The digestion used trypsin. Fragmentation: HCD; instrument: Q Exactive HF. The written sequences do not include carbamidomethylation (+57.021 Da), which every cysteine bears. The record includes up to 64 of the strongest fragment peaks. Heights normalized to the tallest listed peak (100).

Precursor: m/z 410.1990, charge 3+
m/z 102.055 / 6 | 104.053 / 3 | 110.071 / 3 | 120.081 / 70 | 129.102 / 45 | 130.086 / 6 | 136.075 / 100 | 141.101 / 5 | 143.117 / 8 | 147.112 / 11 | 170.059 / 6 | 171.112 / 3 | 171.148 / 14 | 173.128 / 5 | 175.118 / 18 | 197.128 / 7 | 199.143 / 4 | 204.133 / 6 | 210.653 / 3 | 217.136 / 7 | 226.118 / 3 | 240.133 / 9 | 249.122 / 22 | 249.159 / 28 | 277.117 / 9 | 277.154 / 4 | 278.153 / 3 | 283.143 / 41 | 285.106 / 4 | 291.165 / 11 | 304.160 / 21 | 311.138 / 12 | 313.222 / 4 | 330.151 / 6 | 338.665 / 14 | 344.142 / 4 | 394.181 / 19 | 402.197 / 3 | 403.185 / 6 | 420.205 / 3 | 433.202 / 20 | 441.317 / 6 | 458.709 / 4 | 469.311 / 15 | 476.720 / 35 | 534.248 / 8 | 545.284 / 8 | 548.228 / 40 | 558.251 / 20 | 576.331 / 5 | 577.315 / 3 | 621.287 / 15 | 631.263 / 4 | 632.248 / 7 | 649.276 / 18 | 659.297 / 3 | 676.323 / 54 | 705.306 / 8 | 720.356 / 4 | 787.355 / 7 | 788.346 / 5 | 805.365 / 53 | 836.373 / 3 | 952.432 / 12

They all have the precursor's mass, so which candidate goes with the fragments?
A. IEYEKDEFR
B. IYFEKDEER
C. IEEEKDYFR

Choice B (IYFEKDEER).

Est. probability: 99%
Peak identities: imm(E) (102.055), imm(F) (120.081), imm(Y) (136.075), y1 (175.118), int. FE-CO (249.122), a2 (249.159), int. FE (277.117), b2 (277.154), int. YF-CO (283.143), y2 (304.160), int. YF (311.138), y5-NH3(2+) (330.151), y5(2+) (338.665), y6-H2O(2+) (394.181), y6(2+) (403.185), y3 (433.202), y7(2+) (476.720), y4 (548.228), y8(2+) (558.251), y5-NH3 (659.297), y5 (676.323), y6-H2O (787.355), y6 (805.365), y7 (952.432)